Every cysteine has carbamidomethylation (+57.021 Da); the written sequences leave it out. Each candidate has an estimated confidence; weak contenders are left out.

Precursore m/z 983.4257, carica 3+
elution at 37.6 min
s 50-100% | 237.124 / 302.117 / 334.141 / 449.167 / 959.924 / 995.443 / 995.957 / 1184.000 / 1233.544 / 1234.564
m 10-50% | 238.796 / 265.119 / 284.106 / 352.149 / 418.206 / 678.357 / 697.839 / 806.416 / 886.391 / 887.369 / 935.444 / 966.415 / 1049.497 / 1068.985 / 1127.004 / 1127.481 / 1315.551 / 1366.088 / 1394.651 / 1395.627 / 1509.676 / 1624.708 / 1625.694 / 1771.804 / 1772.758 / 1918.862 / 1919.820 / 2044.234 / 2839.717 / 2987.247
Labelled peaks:
mz,ion
237.124,int TY-CO
265.119,int TY
302.117,b3-H2O
334.141,int DFA
352.149,int STY
418.206,y3
449.167,int DDFA
678.357,y5
697.839,y11^2+
806.416,y6
886.391,y14^2+
959.924,y15^2+
995.443,y16^2+
1049.497,y8
1068.985,y17^2+
1184.000,y19^2+
1233.544,y20^2+
1394.651,y11
1509.676,y12
1624.708,y13
1918.862,y15
Plausible peptides:
#1 MSTYVDDFAFFDDCGKNEQFLNER, high
Mods: only the fixed ones
Formula: C129H182N32O44S2
Monoisotopic mass: 2947.2429 Da
Precursor error: +4.2 ppm
Bond coverage: 13 of 23
Stretches of unproven order: M1-Y4, C14-K16, N17-E18, F20-L21, N22-R24

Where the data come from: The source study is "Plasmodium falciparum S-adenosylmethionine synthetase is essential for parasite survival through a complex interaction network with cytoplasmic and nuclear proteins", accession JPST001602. The protease used was trypsin. Precursors were fragmented using HCD.